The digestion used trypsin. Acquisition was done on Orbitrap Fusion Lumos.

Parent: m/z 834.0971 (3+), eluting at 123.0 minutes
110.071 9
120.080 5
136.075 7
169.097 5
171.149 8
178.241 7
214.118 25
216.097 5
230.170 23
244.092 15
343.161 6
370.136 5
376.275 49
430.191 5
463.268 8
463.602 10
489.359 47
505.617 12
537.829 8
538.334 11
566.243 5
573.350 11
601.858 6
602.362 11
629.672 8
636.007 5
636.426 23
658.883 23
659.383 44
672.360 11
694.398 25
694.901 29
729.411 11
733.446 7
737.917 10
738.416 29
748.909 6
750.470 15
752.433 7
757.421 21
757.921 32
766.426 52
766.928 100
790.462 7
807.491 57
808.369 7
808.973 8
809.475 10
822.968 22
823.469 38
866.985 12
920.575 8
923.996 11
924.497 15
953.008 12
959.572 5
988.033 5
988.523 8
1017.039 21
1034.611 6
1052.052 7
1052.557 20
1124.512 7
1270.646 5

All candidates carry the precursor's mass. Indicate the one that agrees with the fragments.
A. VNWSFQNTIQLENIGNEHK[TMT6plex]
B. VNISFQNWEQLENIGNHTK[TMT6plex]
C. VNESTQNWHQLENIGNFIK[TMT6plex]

Final answer: C, VNESTQNWHQLENIGNFIK[TMT6plex].

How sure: 99%
Peak labels: 376.275 y1, 489.359 y2, 636.426 y3, 750.470 y4, 807.491 y5, 920.575 y6, 1034.611 y7, 214.118 b2, 343.161 b3, 430.191 b4, 733.446 y4-NH3, 790.462 y5-NH3, 694.398 y10-NH3^2, 566.243 int QNWH, 110.071 immonium H, 120.080 immonium F, 230.170 tag ion, 694.901 y10-NH3^2 13C